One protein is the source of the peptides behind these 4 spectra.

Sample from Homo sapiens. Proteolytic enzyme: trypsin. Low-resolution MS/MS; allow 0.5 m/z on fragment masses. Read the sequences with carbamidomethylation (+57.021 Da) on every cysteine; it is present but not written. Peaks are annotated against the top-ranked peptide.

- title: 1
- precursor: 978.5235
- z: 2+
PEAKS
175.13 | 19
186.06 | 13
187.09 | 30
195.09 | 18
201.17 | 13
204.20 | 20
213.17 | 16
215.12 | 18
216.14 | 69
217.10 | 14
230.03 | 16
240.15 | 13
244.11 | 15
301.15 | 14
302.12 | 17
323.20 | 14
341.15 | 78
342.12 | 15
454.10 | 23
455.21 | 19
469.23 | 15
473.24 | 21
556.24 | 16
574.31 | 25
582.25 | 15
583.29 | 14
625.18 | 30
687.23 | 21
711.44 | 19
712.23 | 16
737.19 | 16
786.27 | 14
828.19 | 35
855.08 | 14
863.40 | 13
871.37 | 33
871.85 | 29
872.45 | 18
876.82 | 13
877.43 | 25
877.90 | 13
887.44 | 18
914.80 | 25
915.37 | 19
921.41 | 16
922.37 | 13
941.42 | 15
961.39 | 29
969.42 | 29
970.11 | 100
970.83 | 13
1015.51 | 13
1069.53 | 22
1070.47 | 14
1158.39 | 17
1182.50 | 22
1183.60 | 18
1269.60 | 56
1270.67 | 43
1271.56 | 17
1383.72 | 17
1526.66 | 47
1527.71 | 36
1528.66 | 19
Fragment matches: y2 +GK (204.20); y3 +H (341.15); y4 +I (454.10); y5 +K (582.25); y6 +E (711.44); y8 +TE (941.42); y9 +Q (1069.53); y10 +I (1182.50); y11 +S (1269.60); y14 +GSI (1526.66); y15++ +K (828.19); y16++ +S (871.37); b2 +DV (215.12); b3 +S (302.12); b6 +KGS (574.31); b7 +I (687.23); b9 +SI (887.44); b10 +Q (1015.51); y2-H2O (186.06); y3-H2O (323.20); b5-H2O (469.23); b6-H2O (556.24); a2 (187.09); prec-H2O++ (969.42); y9 M+1 (1070.47); y10 M+1 (1183.60); y11 M+1 (1270.67); y14 M+1 (1527.71)
Assignment: DVSKGSISIQTEEKIHGK - 99%

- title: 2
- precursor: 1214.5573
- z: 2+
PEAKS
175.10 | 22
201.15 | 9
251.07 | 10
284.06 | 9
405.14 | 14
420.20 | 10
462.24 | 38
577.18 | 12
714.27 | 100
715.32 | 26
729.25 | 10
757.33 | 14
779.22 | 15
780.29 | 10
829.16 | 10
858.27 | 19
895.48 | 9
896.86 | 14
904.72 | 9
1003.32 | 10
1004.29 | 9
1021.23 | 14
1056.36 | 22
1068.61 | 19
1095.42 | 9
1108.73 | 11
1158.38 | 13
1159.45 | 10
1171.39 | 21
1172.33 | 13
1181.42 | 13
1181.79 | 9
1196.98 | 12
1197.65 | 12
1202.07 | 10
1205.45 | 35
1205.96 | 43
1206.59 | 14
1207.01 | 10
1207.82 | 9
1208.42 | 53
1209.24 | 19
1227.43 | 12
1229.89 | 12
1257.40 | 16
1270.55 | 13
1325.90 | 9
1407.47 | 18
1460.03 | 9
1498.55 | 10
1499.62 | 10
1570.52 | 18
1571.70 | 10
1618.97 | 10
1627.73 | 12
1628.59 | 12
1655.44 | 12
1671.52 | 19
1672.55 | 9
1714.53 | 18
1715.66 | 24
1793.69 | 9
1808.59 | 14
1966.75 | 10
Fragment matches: y1 +R (175.10); y3 +WT (462.24); y4 +D (577.18); y5 +H (714.27); y6 +D (829.16); y8 +IN (1056.36); y9 +D (1171.39); y10 +V (1270.55); y11 +H (1407.47); y12 +Y (1570.52); y13 +T (1671.52); y14 +H (1808.59); y14++ (904.72); b7 (757.33); b8 +T (858.27); b9 +Y (1021.23); b10 +H (1158.38); b11 +V (1257.40); b15 (1714.53); b17 +HD (1966.75); b9-H2O (1003.32); a7 (729.25); prec-H2O++ (1205.45); y5 M+1 (715.32); b10 M+1 (1159.45); y9 M+1 (1172.33); y12 M+1 (1571.70); y13 M+1 (1672.55); b15 M+1 (1715.66)
Assignment: GSFSIQHTYHVDINDHDWTR - 99%

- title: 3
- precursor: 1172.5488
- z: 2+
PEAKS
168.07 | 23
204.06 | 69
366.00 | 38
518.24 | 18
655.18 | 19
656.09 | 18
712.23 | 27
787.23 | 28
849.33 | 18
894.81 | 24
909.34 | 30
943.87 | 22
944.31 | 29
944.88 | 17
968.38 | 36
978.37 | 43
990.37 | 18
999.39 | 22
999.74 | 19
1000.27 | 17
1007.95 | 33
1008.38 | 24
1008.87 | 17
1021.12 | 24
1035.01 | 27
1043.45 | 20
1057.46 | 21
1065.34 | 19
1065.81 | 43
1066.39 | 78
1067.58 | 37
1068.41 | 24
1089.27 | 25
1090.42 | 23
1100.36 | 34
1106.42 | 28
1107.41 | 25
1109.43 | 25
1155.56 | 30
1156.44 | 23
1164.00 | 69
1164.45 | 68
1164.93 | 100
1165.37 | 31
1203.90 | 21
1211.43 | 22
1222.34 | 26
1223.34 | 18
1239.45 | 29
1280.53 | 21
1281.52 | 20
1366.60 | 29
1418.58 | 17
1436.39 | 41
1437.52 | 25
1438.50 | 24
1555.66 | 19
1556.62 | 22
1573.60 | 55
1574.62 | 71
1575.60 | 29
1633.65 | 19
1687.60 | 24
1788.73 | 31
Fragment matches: y4 (518.24); y5 +H (655.18); y6 +G (712.23); y7 +H (849.33); y8 +E (978.37); y9 +Q (1106.42); y12 +SQD (1436.39); y13 +H (1573.60); y13++ (787.23); y15++ +TI (894.81); y16++ +V (943.87); y17++ +Q (1007.95); b12 (1366.60); y12-H2O (1418.58); y13-H2O (1555.66); y13-NH3 (1556.62); prec-NH3++ (1164.45); y12 M+1 (1437.52)
Assignment: SQNQVTIHSQDQEHGHKENK - 99%

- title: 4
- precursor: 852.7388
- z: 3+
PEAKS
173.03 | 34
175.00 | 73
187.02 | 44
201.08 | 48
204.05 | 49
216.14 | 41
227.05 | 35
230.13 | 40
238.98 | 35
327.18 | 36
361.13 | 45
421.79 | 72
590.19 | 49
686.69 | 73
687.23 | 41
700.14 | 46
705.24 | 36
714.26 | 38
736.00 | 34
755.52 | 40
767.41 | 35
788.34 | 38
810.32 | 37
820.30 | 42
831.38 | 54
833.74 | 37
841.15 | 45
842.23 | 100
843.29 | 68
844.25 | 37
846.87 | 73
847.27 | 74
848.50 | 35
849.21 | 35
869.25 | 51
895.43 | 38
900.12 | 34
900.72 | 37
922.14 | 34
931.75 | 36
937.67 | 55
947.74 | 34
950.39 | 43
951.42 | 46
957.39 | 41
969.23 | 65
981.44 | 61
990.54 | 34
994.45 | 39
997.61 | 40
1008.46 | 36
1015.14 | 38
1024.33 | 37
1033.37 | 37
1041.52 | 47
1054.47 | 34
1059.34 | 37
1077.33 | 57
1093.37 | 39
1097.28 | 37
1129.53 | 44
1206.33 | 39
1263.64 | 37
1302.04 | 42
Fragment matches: y4 (590.19); y5 +D (705.24); y6 +H (842.23); y7 +D (957.39); y11++ (700.14); y14++ +TYH (900.72); y15++ +H (969.23); y16++ +Q (1033.37); b12++ (686.69); b18++ (1077.33); prec-H2O+++ (846.87); y6 M+1 (843.29)
Assignment: GSFSIQHTYHVDINDHDWTRK - 99%

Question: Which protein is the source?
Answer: Semenogelin-2 (SEMG2, Q02383).

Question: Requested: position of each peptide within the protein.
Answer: GSFSIQHTYHVDINDHDWTR (61-80), GSFSIQHTYHVDINDHDWTRK (61-81), DVSKGSISIQTEEKIHGK (308-325), SQNQVTIHSQDQEHGHKENK (326-345).

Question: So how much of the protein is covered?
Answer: Residues covered: 59; residues in the protein: 582; coverage: 10%.